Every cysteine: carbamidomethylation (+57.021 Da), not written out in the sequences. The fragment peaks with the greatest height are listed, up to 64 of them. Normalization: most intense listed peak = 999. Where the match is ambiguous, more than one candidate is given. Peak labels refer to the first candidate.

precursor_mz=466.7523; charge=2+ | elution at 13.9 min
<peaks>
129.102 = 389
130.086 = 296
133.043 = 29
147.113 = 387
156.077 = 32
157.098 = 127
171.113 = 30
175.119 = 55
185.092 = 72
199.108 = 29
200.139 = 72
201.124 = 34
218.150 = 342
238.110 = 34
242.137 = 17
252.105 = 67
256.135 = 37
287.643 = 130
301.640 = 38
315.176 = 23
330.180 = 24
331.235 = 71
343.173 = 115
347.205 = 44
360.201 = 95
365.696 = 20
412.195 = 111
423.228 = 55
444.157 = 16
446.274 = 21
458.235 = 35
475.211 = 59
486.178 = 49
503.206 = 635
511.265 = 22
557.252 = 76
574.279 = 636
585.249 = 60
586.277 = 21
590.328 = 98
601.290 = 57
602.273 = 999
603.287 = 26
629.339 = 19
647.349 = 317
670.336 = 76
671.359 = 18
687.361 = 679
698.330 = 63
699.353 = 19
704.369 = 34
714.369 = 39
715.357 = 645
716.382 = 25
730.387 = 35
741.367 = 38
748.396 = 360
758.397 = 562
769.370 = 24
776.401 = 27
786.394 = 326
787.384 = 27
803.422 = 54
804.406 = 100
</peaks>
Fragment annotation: 147.113: y1 +K, 218.150: y2 +A, 331.235: y3 +L, 590.328: y5 +CV, 776.401: y7 +GE, 343.173: b3 +RGE, 503.206: b4 +C, 252.105: b4++, 602.273: b5 +V, 301.640: b5++, 715.357: b6 +L, 786.394: b7 +A, 129.102: y1-H2O, 130.086: y1-NH3, 200.139: y2-H2O, 201.124: y2-NH3, 486.178: b4-NH3, 585.249: b5-NH3, 698.330: b6-NH3, 769.370: b7-NH3, 315.176: a3, 475.211: a4, 574.279: a5, 687.361: a6, 758.397: a7, 133.043: imm(C(cam))
Match: RGECVLAK
ID confidence: 0.99
Chemical formula: C38H69N13O12S
Calculated monoisotopic mass: 931.4909 Da
Error: -1.0 ppm
Cleavages seen: 6 of 7
From protein: Gephyrin (Gphn, Q8BUV3)
Species: Mus musculus
Precursor neutral mass: 931.490 Da
Order not shown by the fragments: G2-E3

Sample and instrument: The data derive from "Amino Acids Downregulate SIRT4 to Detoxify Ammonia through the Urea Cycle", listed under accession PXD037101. Sample origin: Mus musculus. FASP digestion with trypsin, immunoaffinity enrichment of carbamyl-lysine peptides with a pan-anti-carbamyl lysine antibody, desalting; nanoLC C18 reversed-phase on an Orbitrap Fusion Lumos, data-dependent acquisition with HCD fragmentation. Experimental condition: material: liver; extract: carbamyl-lysine peptide immunoenrichment. The peptides come from proteins digested with trypsin. Fragmentation was carried out by HCD, with Orbitrap Fusion Lumos as the instrument.